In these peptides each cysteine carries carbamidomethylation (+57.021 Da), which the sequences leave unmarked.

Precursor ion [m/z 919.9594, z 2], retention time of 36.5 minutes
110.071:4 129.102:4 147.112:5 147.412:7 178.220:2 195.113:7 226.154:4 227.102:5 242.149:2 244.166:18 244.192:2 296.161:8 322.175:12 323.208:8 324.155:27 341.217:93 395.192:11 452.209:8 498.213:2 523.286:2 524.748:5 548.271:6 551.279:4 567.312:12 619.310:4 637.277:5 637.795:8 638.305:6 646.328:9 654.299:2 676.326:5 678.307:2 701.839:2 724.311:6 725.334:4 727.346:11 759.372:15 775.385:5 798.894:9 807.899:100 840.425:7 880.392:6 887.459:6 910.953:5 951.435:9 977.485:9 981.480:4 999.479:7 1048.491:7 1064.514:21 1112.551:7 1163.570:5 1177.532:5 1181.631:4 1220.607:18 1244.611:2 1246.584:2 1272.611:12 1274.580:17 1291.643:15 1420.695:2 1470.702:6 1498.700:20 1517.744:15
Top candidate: (-17.03)-QLPPEAGVSHLCPEPPK, probability 99%
Formula: C82H127N21O25S; Calculated mass: 1837.9033 Da; Precursor error: +0.5 ppm; Intensity explained: 82%; Stretches of unproven order: Q1-L2, P13-E14
Peak identities: immonium H at 110.07, y1-H2O at 129.10, y1 at 147.11, internal PP at 195.11, y2-H2O at 226.15, internal PE at 227.10, y2 at 244.17, b3 at 322.18, y3-H2O at 323.21, internal PPE at 324.16, y3 at 341.22, internal PPEA at 395.19, internal PPEAG at 452.21, internal SHLC at 498.21, b5 at 548.27, internal PPEAGV at 551.28, y5 at 567.31, b6 at 619.31, y12++ at 646.33, b7 at 676.33, y13-H2O++ at 701.84, y6 at 727.35, y14++ at 759.37, b8 at 775.39, y15-H2O++ at 798.89, y15++ at 807.90, y7 at 840.43, prec-H2O++ at 910.95, y8 at 977.49, b10-H2O at 981.48, b10 at 999.48, y9 at 1064.51, y10 at 1163.57, y11 at 1220.61, a12 at 1244.61, b12 at 1272.61, y12 at 1291.64, y13 at 1420.70, a14 at 1470.70, b14 at 1498.70, y14 at 1517.74

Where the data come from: The sample: run type: standard; material: synthetic tryptic peptide pool. The mass spectrometer used was Orbitrap Fusion ETD, with HCD as the fragmentation method. No biological sample was used; the peptides were synthesised.